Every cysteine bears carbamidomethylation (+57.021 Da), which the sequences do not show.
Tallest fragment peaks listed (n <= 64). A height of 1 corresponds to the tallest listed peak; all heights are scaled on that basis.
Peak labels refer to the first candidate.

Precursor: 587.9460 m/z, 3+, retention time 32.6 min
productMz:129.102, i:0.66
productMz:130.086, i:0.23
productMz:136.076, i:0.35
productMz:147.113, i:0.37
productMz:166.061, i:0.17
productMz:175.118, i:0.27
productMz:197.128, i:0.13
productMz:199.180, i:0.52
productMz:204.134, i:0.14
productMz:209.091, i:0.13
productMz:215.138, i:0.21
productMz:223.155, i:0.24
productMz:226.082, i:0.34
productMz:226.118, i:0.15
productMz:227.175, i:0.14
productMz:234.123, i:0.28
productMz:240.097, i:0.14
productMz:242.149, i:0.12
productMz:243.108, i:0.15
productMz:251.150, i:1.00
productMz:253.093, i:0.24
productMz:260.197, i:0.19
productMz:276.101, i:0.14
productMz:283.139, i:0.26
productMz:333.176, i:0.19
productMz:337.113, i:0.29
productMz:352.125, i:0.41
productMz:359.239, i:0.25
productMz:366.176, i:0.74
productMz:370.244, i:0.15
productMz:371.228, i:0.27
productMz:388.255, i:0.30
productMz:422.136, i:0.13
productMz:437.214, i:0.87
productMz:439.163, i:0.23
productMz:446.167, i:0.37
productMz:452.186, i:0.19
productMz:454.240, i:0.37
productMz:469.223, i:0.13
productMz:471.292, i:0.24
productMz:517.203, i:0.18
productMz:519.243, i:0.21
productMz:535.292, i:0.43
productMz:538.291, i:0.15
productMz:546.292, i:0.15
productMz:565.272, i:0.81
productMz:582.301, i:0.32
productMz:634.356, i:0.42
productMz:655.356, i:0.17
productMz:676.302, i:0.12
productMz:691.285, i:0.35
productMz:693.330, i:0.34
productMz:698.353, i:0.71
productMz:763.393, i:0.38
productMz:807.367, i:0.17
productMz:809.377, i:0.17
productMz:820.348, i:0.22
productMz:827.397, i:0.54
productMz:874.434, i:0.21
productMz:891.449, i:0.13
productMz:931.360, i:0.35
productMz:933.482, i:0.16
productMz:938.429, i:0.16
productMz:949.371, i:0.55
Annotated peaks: 147.113: y1+; 260.197: y2+; 388.255: y3+; 535.292: y4+; 698.353: y5+; 827.397: y6+; 251.150: b2+; 366.176: b3+; 437.214: b4+; 565.272: b5+; 283.139: b5++; 693.330: b6+; 807.367: b7+; 129.102: y1-H2O+; 130.086: y1-NH3+; 370.244: y3-H2O+; 371.228: y3-NH3+; 471.292: y4-CH4SO+; 634.356: y5-CH4SO+; 763.393: y6-CH4SO+; 938.429: y7-NH3+; 469.223: y7-H2O++; 676.302: b6-NH3+; 223.155: a2+; 242.149: int. QL; 243.108: int. QN; 253.093: int. HD; 276.101: int. M(ox)Q; 439.163: int. YM(ox)Q; 452.186: int. HDAQ; 136.076: imm. Y
ID: LHDAQQNQEYM(ox)QLK (confident, 99%)
Modified residues: oxidation on M11; Calculated mass: 1760.8152 Da; Bonds covered: 12 of 13; Protein: GOLIM4 (MEDL_21314, A0A8S3RPS2); Protein's organism: Mytilus edulis; Precursor neutral mass: 1760.816 Da

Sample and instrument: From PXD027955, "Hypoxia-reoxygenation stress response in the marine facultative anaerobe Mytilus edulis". The sample is from Mytilus edulis. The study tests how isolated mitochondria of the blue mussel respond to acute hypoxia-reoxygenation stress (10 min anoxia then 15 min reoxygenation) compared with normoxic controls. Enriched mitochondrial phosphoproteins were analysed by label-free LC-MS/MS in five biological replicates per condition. Conditions of this sample: material: digestive gland mitochondria; extract: phosphoprotein enrichment; treatment: hypoxia-reoxygenation (10 min anoxia, 15 min reoxygenation). Digestion: trypsin. Source instrument: Q Exactive.